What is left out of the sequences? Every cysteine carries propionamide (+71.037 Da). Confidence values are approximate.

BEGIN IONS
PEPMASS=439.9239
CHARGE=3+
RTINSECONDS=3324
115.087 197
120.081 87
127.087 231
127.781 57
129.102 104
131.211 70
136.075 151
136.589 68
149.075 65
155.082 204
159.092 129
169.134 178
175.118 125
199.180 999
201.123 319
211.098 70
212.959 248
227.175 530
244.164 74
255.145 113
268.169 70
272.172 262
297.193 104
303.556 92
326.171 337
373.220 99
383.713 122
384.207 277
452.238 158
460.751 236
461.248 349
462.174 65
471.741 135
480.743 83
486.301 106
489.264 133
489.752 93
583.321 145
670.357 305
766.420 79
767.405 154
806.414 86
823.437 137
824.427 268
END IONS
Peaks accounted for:
175.118	y1 +R
272.172	y2 +P
136.589	y2 2+
373.220	y3 +T
486.301	y4 +L
583.321	y5 +N(-nh3)
670.357	y6 +S
767.405	y7 +P
384.207	y7 2+
824.427	y8 +G
461.248	y9 2+ +P
489.752	y10 2+ +G
227.175	b2 +LL
255.145	y2-NH3
806.414	y8-H2O
452.238	y9-H2O 2+
480.743	y10-H2O 2+
199.180	a2
127.087	internal GP-CO
155.082	internal GP
Match: LLLGPGPSN(-nh3)LTPR (prob. 75%); another sequence or form (prob. 25%)
Neutral mass: 1316.750 Da

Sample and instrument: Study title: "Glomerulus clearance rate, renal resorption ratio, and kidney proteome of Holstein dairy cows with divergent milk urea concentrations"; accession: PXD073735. Organism of origin: Bos taurus. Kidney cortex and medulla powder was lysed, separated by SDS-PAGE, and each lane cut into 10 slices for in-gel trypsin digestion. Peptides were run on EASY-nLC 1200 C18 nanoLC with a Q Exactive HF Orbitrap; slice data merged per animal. Recorded for this sample: strain: German Holstein; material: kidney cortex and medulla; medium: total mixed ration, 15% crude protein. Peptides were produced with trypsin as the protease. Instrument of acquisition: Q Exactive HF.